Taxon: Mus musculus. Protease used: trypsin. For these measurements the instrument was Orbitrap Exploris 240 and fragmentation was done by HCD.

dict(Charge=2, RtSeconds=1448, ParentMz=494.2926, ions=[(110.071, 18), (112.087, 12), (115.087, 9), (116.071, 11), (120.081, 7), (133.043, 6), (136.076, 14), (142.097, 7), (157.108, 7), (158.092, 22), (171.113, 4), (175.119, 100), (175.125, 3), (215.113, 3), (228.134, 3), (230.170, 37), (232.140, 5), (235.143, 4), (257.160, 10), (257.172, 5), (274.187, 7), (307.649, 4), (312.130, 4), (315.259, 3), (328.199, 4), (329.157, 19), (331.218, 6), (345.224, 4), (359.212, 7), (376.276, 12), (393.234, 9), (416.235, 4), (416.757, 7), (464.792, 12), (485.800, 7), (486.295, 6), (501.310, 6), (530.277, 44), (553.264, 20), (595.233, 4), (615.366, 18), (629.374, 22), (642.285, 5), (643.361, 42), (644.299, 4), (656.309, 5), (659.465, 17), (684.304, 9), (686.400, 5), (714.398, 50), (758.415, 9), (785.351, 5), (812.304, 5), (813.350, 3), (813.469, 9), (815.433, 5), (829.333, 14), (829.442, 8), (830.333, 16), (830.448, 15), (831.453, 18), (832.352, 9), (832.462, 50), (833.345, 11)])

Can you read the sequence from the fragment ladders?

The precursor m/z of 494.2926 at charge 2+ translates to a neutral mass of 986.571 Da.

y series | from C-terminus | start H2O + H+ (19.018):
y1 175.119: +156.101 = R
y2 274.187: +99.068 = V
y3 345.224: +71.037 = A
y? 629.374: +284.150 = possibly Q + R (order not shown)
Step from the final y ion to the whole peptide (MH+): 358.20 = E with the terminal +229.16

The b-ion series, read from the N-terminus, with a start of 1.007 (one proton):
b1 359.212: +358.205 = E with the terminal +229.16
b2 416.235: +57.023 = G
b3 530.277: +114.042 = N
b4 643.361: +113.084 = L/I
b5 714.398: +71.037 = A
b6 813.469: +99.071 = V
Interval from the last b ion to the full peptide (MH+ less H2O): 156.10 = R

The peptide assignment is [TMT6plex]-EGNIAVR, for which the calculated mass is 986.571 Da. Telling L from I takes more than these masses.

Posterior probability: 99%
Assigned peaks: 112.09 immonium R-NH3, 157.11 y1-H2O, 158.09 y1-NH3, 175.12 y1, 230.17 whole tag, 257.16 y2-NH3, 274.19 y2, 328.20 y3-NH3, 331.22 a1, 345.22 y3, 359.21 b1, 416.24 b2, 530.28 b3, 615.37 a4, 629.37 y6, 643.36 b4, 686.40 a5, 714.40 b5, 813.47 b6